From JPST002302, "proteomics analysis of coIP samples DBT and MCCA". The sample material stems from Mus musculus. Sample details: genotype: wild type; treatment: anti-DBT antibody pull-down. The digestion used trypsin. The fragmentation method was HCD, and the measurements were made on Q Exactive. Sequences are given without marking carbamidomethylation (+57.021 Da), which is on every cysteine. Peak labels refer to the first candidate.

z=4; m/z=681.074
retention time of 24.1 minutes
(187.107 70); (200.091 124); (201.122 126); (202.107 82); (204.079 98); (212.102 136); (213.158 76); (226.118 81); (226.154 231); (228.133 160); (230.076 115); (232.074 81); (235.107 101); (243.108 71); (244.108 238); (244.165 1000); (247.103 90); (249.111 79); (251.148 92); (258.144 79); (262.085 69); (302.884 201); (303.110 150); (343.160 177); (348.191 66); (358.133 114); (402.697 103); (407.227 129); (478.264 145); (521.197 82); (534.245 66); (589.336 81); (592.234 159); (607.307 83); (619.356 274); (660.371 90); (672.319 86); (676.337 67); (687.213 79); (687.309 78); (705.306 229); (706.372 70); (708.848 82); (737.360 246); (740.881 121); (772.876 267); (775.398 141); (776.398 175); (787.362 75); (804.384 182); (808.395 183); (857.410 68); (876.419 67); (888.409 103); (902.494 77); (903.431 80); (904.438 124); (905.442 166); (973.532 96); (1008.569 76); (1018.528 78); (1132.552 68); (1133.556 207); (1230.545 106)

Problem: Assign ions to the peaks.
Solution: 244.165: y2 +PK, 407.227: y3 +Y, 478.264: y4 +A, 607.307: y5 +E, 706.372: y6 +V, 708.848: y13^2, 737.360: y14^2 +G, 772.876: y15^2 +A, 808.395: y16^2 +A, 888.409: y17^2 +C, 230.076: b3 +DGG, 358.133: b4 +Q, 521.197: b5 +Y, 592.234: b6 +A, 804.384: b8 +LV, 226.154: y2-H2O, 902.494: y8-CH4SO, 973.532: y9-CH4SO, 740.881: y15-CH4SO^2, 776.398: y16-CH4SO^2, 687.309: b7-H2O, 787.362: b8-NH3, 857.410: b9-H2O, 1230.545: b13-H2O, 243.108: internal GGQ, 303.110: internal AAC, 348.191: internal YAL

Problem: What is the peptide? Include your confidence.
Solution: DGGQYALVAACAAGGQGHAM(ox)IVEAYPK
Reliability: 0.99
Alternatives: none